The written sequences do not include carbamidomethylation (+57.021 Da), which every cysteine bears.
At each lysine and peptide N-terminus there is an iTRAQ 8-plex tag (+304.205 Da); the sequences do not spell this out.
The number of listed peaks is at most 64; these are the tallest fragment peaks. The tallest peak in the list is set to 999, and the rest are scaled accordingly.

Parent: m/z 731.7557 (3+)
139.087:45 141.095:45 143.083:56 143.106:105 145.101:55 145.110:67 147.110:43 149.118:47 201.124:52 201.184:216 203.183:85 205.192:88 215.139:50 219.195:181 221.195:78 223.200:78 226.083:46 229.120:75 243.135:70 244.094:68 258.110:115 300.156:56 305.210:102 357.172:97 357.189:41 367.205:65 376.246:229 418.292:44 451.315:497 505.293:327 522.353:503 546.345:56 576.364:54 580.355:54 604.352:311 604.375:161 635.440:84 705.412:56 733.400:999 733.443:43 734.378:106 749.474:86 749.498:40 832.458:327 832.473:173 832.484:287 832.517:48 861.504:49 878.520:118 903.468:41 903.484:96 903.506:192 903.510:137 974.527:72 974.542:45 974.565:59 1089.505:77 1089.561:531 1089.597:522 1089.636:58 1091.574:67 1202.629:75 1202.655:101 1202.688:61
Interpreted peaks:
mz,ion
451.315,y1
522.353,y2
635.440,y3
749.474,y4
878.520,y5
376.246,b1
505.293,b2
604.352,b3
733.400,b4
832.473,b5
903.510,b6
974.542,b7
1089.561,b8
1202.655,b9
861.504,y5-NH3
974.565,y6-NH3
1202.688,y8-NH3
576.364,a3
215.139,LE-CO internal
243.135,LE internal
258.110,AAD internal
300.156,EVA internal
357.172,LEN internal
305.210,cleaved tag
Peptide call: AEVEVAADLLENLAK - 0.99
Mods: only the fixed ones | Chemical formula: C83[13C]14H165N23[15N]2O31 | Precursor error: -2.8 ppm | Backbone bonds with an ion: 14 of 14 | From protein: Guided entry of tail-anchored proteins factor 4 (GET4, A0ABI7W985) | Protein positions: 277-291 | Species: Felis catus | Neutral mass: 2192.245 Da | Residues whose order the peaks leave open: none

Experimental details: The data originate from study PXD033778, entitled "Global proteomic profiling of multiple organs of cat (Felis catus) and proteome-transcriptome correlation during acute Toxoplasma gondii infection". Taxon: Felis catus. Experimental condition: time: 7 days post-infection. The proteins underwent trypsin digestion. Spectrometer: TripleTOF 5600.